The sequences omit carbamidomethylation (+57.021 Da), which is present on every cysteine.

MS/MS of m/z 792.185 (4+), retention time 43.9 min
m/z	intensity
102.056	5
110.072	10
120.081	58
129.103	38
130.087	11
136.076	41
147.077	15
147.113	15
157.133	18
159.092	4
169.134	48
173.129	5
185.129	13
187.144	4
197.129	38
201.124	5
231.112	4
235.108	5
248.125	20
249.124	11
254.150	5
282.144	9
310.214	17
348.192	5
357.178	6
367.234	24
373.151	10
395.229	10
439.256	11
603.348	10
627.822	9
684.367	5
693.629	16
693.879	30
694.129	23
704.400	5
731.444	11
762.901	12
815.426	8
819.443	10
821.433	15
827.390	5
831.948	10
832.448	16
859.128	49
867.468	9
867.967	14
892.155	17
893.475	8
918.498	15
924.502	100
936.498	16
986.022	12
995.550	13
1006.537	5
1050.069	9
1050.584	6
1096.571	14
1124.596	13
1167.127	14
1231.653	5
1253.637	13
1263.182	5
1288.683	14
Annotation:
* 147.077 = y(1)
* 248.125 = y(2)
* 603.348 = y(5)
* 731.444 = y(6)
* 995.550 = y(8)
* 1124.596 = y(9)
* 1253.637 = y(10)
* 762.901 = y(13)^2
* 819.443 = y(14)^2
* 936.498 = y(16)^2
* 986.022 = y(17)^2
* 1050.069 = y(18)^2
* 1167.127 = y(20)^2
* 1231.653 = y(21)^2
* 821.433 = y(21)^3
* 859.128 = y(22)^3
* 892.155 = y(23)^3
* 924.502 = y(24)^3
* 282.144 = b(3)
* 395.229 = b(4)
* 254.150 = a(3)
* 367.234 = a(4)
* 157.133 = internal AL-CO
* 169.134 = internal PV-CO
* 173.129 = internal LS-CO
* 185.129 = internal AL
* 197.129 = internal PV
* 201.124 = internal LS
* 235.108 = internal SF
* 310.214 = internal LPV
* 348.192 = internal SFL
* 439.256 = internal PVLE
* 102.056 = Imm-E
* 120.081 = Imm-F
* 136.076 = Imm-Y
Matches:
1. [-17.0265]-QGLLPVLESFKVSFLSALEEYTKKLNTQ: secure
Share of listed intensity explained: 67%
Bond coverage: 18 of 27
From protein: Apolipoprotein A-I (APOA1, P02647)
Position in protein: 240-267
Protein's organism: Homo sapiens
Precursor neutral mass: 3164.711 Da
Residues the ladder does not order: Q1-L3, S9-F10, S13-F14, S16-L18, Y21-T22, K24-N26

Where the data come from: The origin of the sample is Homo sapiens. Conditions of this sample: material: blood plasma; clinical group: obesity; extract: undepleted plasma digest. The technique used to fragment the peptides was HCD.